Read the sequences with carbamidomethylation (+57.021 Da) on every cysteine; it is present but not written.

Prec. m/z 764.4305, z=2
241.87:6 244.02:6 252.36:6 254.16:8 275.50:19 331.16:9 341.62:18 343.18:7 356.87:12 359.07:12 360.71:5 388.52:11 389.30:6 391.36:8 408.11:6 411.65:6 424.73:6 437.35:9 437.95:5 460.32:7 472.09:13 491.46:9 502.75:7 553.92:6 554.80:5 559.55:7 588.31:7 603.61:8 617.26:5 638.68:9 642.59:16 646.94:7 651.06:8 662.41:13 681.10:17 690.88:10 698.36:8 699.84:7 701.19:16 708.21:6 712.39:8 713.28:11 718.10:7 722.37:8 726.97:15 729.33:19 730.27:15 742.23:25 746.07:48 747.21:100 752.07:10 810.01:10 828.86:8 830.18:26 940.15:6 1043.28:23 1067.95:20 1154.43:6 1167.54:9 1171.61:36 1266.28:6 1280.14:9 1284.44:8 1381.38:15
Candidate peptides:
1) NEIQNVELQVITK, very high, 99%
Formula: C66H114N18O23
Calculated mass: 1526.8304 Da
Share of listed intensity explained: 28%
Bonds covered: 8 of 12
Organism: Trichococcus patagoniensis
Labelled peaks: {"588.31": "y5", "701.19": "y6", "830.18": "y7", "1043.28": "y9", "1171.61": "y10", "1284.44": "y11", "642.59": "y11 2+", "244.02": "b2", "356.87": "b3", "940.15": "b8", "1167.54": "b10", "1381.38": "b12", "1154.43": "y10-NH3", "681.10": "b6-NH3", "810.01": "b7-NH3", "698.36": "y12-H2O 2+ or b6"}

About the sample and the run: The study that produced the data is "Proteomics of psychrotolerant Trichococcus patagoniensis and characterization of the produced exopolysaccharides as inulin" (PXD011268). The sample material stems from Trichococcus patagoniensis. Conditions of this sample: strain: DSM 18806T; material: cells; treatment: growth at 0 °C; extract: French press lysate, in-gel tryptic digest; fraction: gel slice d. Proteolysis: trypsin. Recorded with CID fragmentation (instrument: LTQ Orbitrap). MS2 resolution: low (0.5 m/z tolerance).